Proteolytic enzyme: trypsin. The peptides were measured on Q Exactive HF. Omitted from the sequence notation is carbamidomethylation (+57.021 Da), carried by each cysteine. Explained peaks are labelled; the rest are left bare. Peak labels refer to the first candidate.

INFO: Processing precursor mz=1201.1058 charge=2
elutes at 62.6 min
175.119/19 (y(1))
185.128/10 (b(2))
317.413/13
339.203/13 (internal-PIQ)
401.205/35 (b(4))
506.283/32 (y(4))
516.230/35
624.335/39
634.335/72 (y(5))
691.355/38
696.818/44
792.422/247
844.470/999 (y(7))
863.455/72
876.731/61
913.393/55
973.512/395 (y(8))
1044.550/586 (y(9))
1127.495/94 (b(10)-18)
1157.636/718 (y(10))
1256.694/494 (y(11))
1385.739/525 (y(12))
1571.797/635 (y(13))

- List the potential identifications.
  - LATDLDNSWEVLAEPIQTVMR - 99%

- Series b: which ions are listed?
  b2 and b4.

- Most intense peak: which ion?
  That's y(7) at m/z 844.470, in other words the last 7 residues (PIQTVMR), charge 1+.

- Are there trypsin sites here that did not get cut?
  Missed cleavages: none.

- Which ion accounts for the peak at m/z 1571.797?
  The ion y(13) gives the peak at m/z 1571.797; it corresponds to the last 13 residues (WEVLAEPIQTVMR), charge 1+.